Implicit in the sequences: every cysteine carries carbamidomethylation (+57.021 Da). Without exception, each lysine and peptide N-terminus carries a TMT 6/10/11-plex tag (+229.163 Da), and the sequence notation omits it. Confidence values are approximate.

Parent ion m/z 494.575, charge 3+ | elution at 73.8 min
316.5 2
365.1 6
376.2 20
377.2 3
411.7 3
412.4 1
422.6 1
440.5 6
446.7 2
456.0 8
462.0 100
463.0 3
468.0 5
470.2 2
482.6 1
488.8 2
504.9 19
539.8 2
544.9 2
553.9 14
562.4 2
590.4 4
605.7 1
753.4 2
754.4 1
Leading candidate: MASAYS[Phospho]GEK
Probability correct: 99%
Other possibilities: none found
Calculated monoisotopic mass: 1480.7039 Da; Share of listed intensity explained: 84%; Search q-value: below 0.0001; From protein: Protein bassoon (Bsn, O88737); Protein positions: 3455-3463; Residues whose order the peaks leave open: M1-A4, G7-E8
Explained peaks:
316.5 2 n/a
365.1 6 y4^2
376.2 20 y1
377.2 3 n/a
411.7 3 b6-H3PO4^2
412.4 1 n/a
422.6 1 n/a
440.5 6 b7-H3PO4^2
446.7 2 y5^2
456.0 8 n/a
462.0 100 parent-H3PO4^3
463.0 3 n/a
468.0 5 n/a
470.2 2 n/a
482.6 1 n/a
488.8 2 n/a
504.9 19 b8-H3PO4^2
539.8 2 n/a
544.9 2 n/a
553.9 14 b8^2
562.4 2 y3
590.4 4 b4
605.7 1 n/a
753.4 2 b5
754.4 1 b5 M+1

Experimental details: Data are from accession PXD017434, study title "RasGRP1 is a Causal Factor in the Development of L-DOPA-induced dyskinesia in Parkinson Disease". Source organism: Mus musculus. Sample conditions: material: striatum; treatment: L-DOPA; extract: phosphopeptide enrichment (Fe-NTA). The digest was prepared with trypsin. Which instrument and fragmentation? Orbitrap Fusion and CID. Low-resolution MS/MS; allow 0.5 m/z on fragment masses.